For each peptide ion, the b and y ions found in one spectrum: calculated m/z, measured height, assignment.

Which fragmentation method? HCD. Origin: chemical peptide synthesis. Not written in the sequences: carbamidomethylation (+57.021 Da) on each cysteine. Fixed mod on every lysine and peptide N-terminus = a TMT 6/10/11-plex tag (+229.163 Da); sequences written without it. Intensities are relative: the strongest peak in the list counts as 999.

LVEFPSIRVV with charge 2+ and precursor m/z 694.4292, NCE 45
<peaks>
#1 118.0863 20 [y1]
#2 217.1547 60 [y2]
#3 343.2543 789 [b1]
#4 373.2558 100 [y3]
#5 409.2502 30 [y7(2+)]
#6 442.3227 410 [b2]
#7 486.3398 60 [y4]
#8 571.3653 999 [b3]
#9 573.3719 90 [y5]
#10 586.3555 30 [b8(2+)]
#11 670.4246 180 [y6]
#12 718.4337 549 [b4]
#13 815.4865 30 [b5]
#14 817.4930 250 [y7]
#15 902.5185 140 [b6]
#16 946.5356 90 [y8]
#17 1015.6025 40 [b7]
#18 1045.6040 70 [y9]
</peaks>

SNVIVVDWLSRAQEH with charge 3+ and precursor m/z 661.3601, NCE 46
<peaks>
#1 156.0768 450 [y1]
#2 285.1194 40 [y2]
#3 317.2022 120 [b1]
#4 413.1779 10 [y3]
#5 431.2452 739 [b2]
#6 484.2150 40 [y4]
#7 530.3136 999 [b3]
#8 640.3162 10 [y5]
#9 643.3976 440 [b4]
#10 727.3482 60 [y6]
#11 742.4661 110 [b5]
#12 840.4323 40 [y7]
#13 956.5614 60 [b7]
#14 1026.5116 50 [y8]
#15 1141.5385 20 [y9]
#16 1240.6069 10 [y10]
</peaks>

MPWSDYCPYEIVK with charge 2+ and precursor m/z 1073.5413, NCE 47
<peaks>
#1 361.2107 999 [b1]
#2 376.2757 679 [y1]
#3 458.2635 120 [b2]
#4 475.3441 340 [y2]
#5 588.4282 140 [y3]
#6 644.3428 70 [b3]
#7 717.4708 80 [y4]
#8 731.3748 70 [b4]
#9 846.4017 400 [b5]
#10 880.5341 20 [y5]
#11 977.5869 60 [y6]
#12 1009.4651 40 [b6]
#13 1169.4957 30 [b7]
</peaks>

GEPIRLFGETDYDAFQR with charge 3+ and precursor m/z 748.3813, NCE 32
<peaks>
#1 175.1190 240 [y1]
#2 287.1917 20 [b1]
#3 303.1775 30 [y2]
#4 391.7397 150 [b5(2+)]
#5 416.2343 250 [b2]
#6 448.2818 10 [b6(2+)]
#7 450.2459 30 [y3]
#8 513.2870 50 [b3]
#9 521.2831 709 [y4]
#10 521.8160 40 [b7(2+)]
#11 550.3267 30 [b8(2+)]
#12 614.8480 150 [b9(2+)]
#13 626.3711 60 [b4]
#14 636.3100 50 [y5]
#15 665.3718 40 [b10(2+)]
#16 722.8853 779 [b11(2+)]
#17 799.3734 270 [y6]
#18 804.4170 40 [b12(2+)]
#19 861.9305 999 [b13(2+)]
#20 897.4490 270 [b14(2+)]
#21 914.4548 170 [y15(2+)]
#22 970.9832 110 [b15(2+)]
#23 1015.4479 90 [y8]
#24 1035.0125 90 [b16(2+)]
#25 1144.4906 20 [y9]
#26 1201.5120 60 [y10]
#27 1348.5804 20 [y11]
#28 1461.6644 30 [y12]
</peaks>

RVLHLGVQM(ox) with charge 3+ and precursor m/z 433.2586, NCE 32
<peaks>
#1 166.0532 210 [y1]
#2 368.2450 250 [b4(2+)]
#3 386.2713 20 [b1]
#4 424.7870 140 [b5(2+)]
#5 453.2978 999 [b6(2+)]
#6 502.8320 330 [b7(2+)]
#7 566.8613 130 [b8(2+)]
#8 598.4238 20 [b3]
#9 735.4827 60 [b4]
#10 905.5883 30 [b6]
#11 1004.6567 20 [b7]
</peaks>

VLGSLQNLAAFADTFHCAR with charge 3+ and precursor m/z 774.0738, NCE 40
<peaks>
#1 175.1190 100 [y1]
#2 246.1561 50 [y2]
#3 272.1265 50 [y4(2+)]
#4 329.2386 200 [b1]
#5 345.6606 10 [y5(2+)]
#6 396.1845 30 [y6(2+)]
#7 406.1867 130 [y3]
#8 442.3227 150 [b2]
#9 453.6980 20 [y7(2+)]
#10 489.2165 30 [y8(2+)]
#11 499.3441 220 [b3]
#12 543.2456 170 [y4]
#13 562.7507 20 [y9(2+)]
#14 586.3762 999 [b4]
#15 598.2693 10 [y10(2+)]
#16 690.3140 120 [y5]
#17 699.4603 629 [b5]
#18 791.3617 500 [y6]
#19 827.5188 559 [b6]
#20 906.3887 220 [y7]
#21 941.5618 649 [b7]
#22 977.4258 310 [y8]
#23 1054.6458 70 [b8]
#24 1124.4941 320 [y9]
#25 1125.6830 30 [b9]
#26 1195.5312 380 [y10]
#27 1266.5684 330 [y11]
#28 1379.6525 40 [y12]
#29 1493.6954 30 [y13]
</peaks>

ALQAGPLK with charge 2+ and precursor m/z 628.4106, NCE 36
<peaks>
#1 301.2073 889 [b1]
#2 376.2757 669 [y1]
#3 414.2914 609 [b2]
#4 542.3500 919 [b3]
#5 586.4125 529 [y3]
#6 613.3871 579 [b4]
#7 643.4340 999 [y4]
#8 670.4086 440 [b5]
#9 714.4711 819 [y5]
#10 842.5297 340 [y6]
#11 880.5453 240 [b7]
#12 955.6138 360 [y7]
</peaks>

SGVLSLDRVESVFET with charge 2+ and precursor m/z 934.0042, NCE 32
<peaks>
#1 120.0655 10 [y1]
#2 317.2022 100 [b1]
#3 374.2237 70 [b2]
#4 396.1765 40 [y3]
#5 473.2921 170 [b3]
#6 529.3138 80 [b8(2+)]
#7 578.8480 20 [b9(2+)]
#8 586.3762 140 [b4]
#9 643.3693 270 [b10(2+)]
#10 673.4082 80 [b5]
#11 686.8853 130 [b11(2+)]
#12 736.4196 270 [b12(2+)]
#13 786.4922 40 [b6]
#14 809.9537 400 [b13(2+)]
#15 874.4750 999 [b14(2+)]
#16 901.5192 290 [b7]
#17 966.4891 260 [y8]
#18 1081.5160 30 [y9]
#19 1194.6001 30 [y10]
#20 1281.6321 80 [y11]
#21 1285.7313 20 [b10]
#22 1394.7162 90 [y12]
#23 1471.8318 40 [b12]
#24 1550.8060 40 [y14]
</peaks>